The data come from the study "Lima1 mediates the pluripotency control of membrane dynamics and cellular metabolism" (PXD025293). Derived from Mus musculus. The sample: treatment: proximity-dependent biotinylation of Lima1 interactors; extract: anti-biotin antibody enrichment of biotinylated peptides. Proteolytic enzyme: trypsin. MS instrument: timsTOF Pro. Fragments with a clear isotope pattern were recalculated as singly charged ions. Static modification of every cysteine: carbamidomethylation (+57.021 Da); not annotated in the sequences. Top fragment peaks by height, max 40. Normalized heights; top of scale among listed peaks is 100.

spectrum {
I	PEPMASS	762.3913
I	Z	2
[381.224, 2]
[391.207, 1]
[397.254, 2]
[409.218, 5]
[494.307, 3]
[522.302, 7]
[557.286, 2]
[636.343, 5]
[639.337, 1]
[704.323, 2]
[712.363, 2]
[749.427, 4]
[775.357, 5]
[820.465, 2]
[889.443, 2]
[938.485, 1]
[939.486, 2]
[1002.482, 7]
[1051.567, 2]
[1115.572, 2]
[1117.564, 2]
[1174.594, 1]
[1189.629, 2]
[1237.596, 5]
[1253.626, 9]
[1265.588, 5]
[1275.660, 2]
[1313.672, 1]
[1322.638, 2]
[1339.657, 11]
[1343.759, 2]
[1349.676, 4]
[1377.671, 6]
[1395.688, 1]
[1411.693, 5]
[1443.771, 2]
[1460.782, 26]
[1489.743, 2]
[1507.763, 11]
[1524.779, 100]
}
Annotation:
* 397.254 = y(3) +HLK
* 557.286 = y(4) +C
* 704.323 = y(5) +M[+15.9949]
* 775.357 = y(6) +A
* 1002.482 = y(8) +NL
* 1115.572 = y(9) +L
* 1339.657 = y(11) +SH
* 409.218 = b(4)
* 522.302 = b(5) +L
* 636.343 = b(6) +N
* 749.427 = b(7) +L
* 820.465 = b(8) +A
* 1377.671 = b(12)
* 938.485 = y(8)-CH4SO
* 1051.567 = y(9)-CH4SO
* 1275.660 = y(11)-CH4SO
* 1322.638 = y(11)-NH3
* 391.207 = b(4)-H2O
* 1313.672 = b(12)-CH4SO
* 381.224 = a(4)
* 494.307 = a(5)
* 1349.676 = a(12)
Potential peptides:
1) LASHLNLAM[+15.9949]CHLK | confident, 99%
Mods: oxidation on M9 | Matched intensity: 30% | Cleavages seen: 9 of 12 | Residues the ladder does not order: L1-A2, S3-H4, H11-L12